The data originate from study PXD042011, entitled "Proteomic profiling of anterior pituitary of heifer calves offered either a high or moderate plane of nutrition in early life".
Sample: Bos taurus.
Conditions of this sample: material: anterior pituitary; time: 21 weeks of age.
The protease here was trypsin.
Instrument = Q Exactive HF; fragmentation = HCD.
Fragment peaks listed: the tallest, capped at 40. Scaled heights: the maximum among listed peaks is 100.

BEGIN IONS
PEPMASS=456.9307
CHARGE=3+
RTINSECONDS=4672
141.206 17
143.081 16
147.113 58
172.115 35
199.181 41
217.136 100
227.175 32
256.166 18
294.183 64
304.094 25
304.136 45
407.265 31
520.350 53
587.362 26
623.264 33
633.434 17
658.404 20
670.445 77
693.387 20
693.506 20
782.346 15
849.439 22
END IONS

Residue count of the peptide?
A total of 11 residues.

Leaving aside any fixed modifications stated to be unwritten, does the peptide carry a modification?
No, there is none to report.

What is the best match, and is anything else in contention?
YKDTDLLILFK
Chance of being right: 0.99

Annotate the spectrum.
147.113 -> y1, 294.183 -> y2, 407.265 -> y3, 520.350 -> y4, 633.434 -> y5, 623.264 -> b5, 849.439 -> b7

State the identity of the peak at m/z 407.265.
Assignment for m/z 407.265: y3, i.e. the last 3 residues (LFK), charge 1+.

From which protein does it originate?
Lupus La protein homolog (SSB, P10881), residues 175 to 185.